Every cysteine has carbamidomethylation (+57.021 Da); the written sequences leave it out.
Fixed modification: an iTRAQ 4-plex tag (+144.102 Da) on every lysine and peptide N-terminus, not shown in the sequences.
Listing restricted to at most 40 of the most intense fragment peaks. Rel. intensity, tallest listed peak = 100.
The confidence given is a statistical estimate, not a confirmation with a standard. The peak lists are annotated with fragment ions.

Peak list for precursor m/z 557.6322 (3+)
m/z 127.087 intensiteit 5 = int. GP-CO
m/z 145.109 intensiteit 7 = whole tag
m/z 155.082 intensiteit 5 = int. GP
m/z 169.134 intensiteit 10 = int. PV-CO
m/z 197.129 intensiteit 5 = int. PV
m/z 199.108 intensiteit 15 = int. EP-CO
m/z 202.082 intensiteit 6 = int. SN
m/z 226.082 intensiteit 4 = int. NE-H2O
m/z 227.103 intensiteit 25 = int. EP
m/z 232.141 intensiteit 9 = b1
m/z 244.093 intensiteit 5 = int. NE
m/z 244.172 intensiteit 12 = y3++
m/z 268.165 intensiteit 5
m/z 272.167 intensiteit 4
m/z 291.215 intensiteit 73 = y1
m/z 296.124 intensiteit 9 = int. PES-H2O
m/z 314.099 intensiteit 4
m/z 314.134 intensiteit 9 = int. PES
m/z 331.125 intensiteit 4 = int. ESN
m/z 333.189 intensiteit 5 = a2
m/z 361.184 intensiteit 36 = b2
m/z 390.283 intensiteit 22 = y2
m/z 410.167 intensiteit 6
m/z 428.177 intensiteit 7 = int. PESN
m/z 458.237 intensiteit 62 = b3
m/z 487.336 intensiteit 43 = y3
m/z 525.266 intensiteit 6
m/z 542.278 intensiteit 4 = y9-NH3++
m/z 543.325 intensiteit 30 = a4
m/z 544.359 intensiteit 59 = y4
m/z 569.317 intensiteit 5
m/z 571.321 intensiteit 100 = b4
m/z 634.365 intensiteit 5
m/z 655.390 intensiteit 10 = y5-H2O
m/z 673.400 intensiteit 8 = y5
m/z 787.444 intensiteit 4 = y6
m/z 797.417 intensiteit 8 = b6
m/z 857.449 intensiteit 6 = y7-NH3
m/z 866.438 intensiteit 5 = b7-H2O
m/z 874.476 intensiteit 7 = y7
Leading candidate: SEPIPESNEGPVK (99%)
Modified residues: only the fixed ones | Molecular formula: C67[13C]6H119N17[15N]2O25 | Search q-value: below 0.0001 | Order taken from the database: P5-E6

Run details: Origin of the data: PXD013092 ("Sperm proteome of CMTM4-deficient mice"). The sample comes from Mus musculus. Sample details: material: sperm; itraq mix: Cmtm4 knockout and wild type. Enzyme used for proteolysis: trypsin. Data were collected on Q Exactive.